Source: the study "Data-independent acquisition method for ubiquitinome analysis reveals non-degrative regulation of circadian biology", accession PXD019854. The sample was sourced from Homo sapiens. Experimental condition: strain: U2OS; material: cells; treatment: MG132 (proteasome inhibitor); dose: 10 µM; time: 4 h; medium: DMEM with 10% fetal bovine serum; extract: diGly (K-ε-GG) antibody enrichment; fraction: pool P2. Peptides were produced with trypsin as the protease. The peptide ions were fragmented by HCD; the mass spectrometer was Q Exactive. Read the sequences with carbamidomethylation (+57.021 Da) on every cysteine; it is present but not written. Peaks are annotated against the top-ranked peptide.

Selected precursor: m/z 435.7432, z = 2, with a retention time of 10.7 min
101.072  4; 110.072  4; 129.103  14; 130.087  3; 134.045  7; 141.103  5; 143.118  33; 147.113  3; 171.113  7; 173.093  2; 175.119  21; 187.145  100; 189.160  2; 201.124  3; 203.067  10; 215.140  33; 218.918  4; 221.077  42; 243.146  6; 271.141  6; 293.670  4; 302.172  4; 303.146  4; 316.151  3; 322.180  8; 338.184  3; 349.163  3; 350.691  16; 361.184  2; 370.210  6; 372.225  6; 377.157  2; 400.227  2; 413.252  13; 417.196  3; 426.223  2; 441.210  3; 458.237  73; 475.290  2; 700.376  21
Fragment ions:
- 175.119: y1
- 361.184: y3
- 458.237: y4
- 700.376: y5
- 350.691: y5++
- 400.227: y6++
- 171.113: b2
- 413.252: b3
- 441.210: y4-NH3
- 143.118: a2
Match: AVK(+114.04)PADR 99%
Modified residues: a diglycine remnant of ubiquitin on K3
Calculated mass: 869.4719 Da
Precursor error: -0.1 ppm
Explained intensity: 39%
Bonds covered: 5 of 6
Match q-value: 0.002
Protein match: Transmembrane protein 25 (TMEM25, Q86YD3)
Location: 313-319
Observed mass: 869.472 Da